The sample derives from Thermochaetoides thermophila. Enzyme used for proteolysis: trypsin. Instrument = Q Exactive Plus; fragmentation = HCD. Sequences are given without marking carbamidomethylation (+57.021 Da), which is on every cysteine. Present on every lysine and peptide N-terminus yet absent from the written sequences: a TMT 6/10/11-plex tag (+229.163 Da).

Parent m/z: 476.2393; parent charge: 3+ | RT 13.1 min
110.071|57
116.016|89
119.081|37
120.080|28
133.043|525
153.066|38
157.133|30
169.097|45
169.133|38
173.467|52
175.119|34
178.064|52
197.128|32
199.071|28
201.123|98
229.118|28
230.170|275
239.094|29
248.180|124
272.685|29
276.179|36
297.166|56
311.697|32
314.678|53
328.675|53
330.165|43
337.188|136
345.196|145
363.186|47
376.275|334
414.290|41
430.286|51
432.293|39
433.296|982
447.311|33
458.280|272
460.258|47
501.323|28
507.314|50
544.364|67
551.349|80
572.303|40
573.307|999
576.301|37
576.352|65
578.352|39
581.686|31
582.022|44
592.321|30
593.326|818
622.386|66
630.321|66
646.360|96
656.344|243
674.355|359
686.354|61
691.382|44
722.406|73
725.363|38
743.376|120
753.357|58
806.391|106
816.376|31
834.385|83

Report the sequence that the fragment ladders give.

Neutral precursor mass: 1425.696 Da, from m/z 476.2393 at charge 3+.

y series, read from the C-terminus, beginning at water plus a proton (19.018):
y1 376.275: +357.257 = K(+229.16)
y2 433.296: +57.021 = G
y3 593.326: +160.030 = C(+57.02)
y4 753.357: +160.031 = C(+57.02)
Delta mass, final y ion to intact peptide (MH+): 673.35 = residues not identified by this step

In the b series, reading runs from the N-terminus and begins at a proton (1.007):
b1 345.196: +344.189 = D with the terminal +229.16
b2 458.280: +113.084 = L/I
b3 573.307: +115.027 = tentatively D
b4 674.355: +101.048 = T
b5 834.385: +160.030 = C(+57.02)
MH+ less water exceeds the last b ion by 574.31, corresponding to residues not identified by this step

These steps get as far as DL<115.027>TCCGK, leaving the gaps open. L is written for L/I.

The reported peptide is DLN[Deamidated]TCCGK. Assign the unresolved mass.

115.027: N[Deamidated], 115.027 by calculation
Calculated mass 1425.700 Da; observed 1425.696 Da.

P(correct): 99%
Annotation: 133.043 -> imm(C(cam)); 201.123 -> internal-LN[Deamidated]-CO; 229.118 -> internal-LN[Deamidated]; 230.170 -> whole tag; 297.166 -> y3++; 330.165 -> internal-LN[Deamidated]T; 345.196 -> b1+; 376.275 -> y1+; 430.286 -> a2+; 433.296 -> y2+; 458.280 -> b2+; 573.307 -> b3+; 576.301 -> y3-NH3+; 593.326 -> y3+; 646.360 -> a4+; 656.344 -> b4-H2O+; 674.355 -> b4+; 753.357 -> y4+; 806.391 -> a5+; 816.376 -> b5-H2O+; 834.385 -> b5+